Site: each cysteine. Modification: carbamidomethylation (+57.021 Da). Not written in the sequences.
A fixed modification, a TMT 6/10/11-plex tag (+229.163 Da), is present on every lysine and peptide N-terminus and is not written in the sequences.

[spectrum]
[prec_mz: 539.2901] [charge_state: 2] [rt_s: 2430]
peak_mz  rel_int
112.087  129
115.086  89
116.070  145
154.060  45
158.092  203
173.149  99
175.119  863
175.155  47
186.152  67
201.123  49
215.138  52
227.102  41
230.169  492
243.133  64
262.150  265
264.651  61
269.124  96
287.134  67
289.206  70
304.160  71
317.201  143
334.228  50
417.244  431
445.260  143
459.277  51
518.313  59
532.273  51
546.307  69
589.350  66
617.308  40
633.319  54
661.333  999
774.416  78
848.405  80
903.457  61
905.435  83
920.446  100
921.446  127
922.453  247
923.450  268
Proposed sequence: SQTDIER 0.99
Mods: only the fixed ones
Monoisotopic mass: 1076.5665 Da
Mass error: -0.8 ppm
Share of listed intensity explained: 66%
Backbone bonds with an ion: 6 of 6
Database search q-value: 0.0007
Protein: Oxysterol-binding protein-related protein 3 (OSBPL3, Q9H4L5)
Residues: 86-92
Matched peaks: 661.333 b4, 175.119 y1, 230.169 whole tag, 417.244 y3, 158.092 y1-NH3, 317.201 b1, 445.260 b2, 112.087 Imm-R-NH3, 774.416 b5, 304.160 y2, 289.206 a1, 546.307 b3, 287.134 y2-NH3, 243.133 internal IE, 903.457 b6, 518.313 a3, 633.319 y5, 215.138 internal IE-CO, 532.273 y4

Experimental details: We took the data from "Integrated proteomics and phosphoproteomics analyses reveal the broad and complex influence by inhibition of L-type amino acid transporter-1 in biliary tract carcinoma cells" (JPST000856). The sample under study is from Homo sapiens. Sample conditions: strain: HuCCT1; material: biliary tract cancer cells; extract: whole proteome. Proteins were digested with trypsin. The peptides were measured on Q Exactive.